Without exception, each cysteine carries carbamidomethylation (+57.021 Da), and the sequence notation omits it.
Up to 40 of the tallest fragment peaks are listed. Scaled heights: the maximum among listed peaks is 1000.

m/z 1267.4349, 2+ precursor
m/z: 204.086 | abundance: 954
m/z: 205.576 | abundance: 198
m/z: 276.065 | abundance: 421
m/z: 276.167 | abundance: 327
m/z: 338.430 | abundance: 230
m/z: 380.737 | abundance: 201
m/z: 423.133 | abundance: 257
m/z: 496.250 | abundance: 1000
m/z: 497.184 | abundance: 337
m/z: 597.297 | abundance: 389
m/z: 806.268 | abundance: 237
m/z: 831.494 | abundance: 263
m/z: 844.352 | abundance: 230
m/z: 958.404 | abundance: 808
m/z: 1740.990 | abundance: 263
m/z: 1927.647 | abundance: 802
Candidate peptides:
- CDFGQDCCDSSDENSCTGYTR - 0.90
Elemental formula: C95H140N30O44S4
Calculated mass: 2532.8523 Da
Precursor mass error: +1.2 ppm
Intensity explained: 46%
Backbone bonds with an ion: 6 of 20
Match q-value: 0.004
From protein: MAM domain-containing protein (TRIADDRAFT_64188, B3S5U0)
Fragment annotation: b(2) (276.065), y(2) (276.167), b(3) (423.133), y(4) (496.250), y(5) (597.297), y(8) (958.404)

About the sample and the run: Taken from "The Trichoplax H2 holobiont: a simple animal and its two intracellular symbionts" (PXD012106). The sample analysed here came from Trichoplax sp. H2. Digested with trypsin. Which instrument and fragmentation? Q Exactive and HCD.